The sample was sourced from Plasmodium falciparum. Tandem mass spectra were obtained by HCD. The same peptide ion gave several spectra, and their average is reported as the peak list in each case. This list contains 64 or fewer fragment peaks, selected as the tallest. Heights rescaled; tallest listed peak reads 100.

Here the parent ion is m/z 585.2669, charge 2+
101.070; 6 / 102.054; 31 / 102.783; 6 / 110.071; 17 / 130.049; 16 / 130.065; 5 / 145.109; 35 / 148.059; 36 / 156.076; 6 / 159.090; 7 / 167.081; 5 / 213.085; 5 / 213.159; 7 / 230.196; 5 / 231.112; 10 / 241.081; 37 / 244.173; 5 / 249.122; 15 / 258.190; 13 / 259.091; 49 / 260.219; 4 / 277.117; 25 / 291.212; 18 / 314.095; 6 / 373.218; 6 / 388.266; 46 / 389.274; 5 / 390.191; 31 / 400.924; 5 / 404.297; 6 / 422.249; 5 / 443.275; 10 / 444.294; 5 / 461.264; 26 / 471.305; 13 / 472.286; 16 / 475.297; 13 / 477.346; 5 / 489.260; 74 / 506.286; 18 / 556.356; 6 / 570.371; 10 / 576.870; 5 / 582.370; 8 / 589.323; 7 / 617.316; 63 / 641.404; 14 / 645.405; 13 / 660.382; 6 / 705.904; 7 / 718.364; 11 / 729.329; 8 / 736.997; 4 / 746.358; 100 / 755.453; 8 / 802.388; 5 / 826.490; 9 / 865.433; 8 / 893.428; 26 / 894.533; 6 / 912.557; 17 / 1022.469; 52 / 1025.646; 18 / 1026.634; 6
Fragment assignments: {"148.059": "y1 +E", "390.191": "b2 +[+144.1021]-MN", "489.260": "b3 +V", "617.316": "b4 +Q", "746.358": "b5 +E", "893.428": "b6 +F", "1022.469": "b7 +E", "130.049": "y1-H2O", "259.091": "y2-H2O", "729.329": "b5-NH3", "461.264": "a3", "589.323": "a4", "718.364": "a5", "865.433": "a6", "249.122": "int(EF-CO)", "277.117": "int(EF)", "101.070": "Q immonium", "102.054": "E immonium", "145.109": "intact tag"}
ID: [+144.1021]-MNVQEFEE
Confidence: firm
Theoretical neutral mass: 1168.5192 Da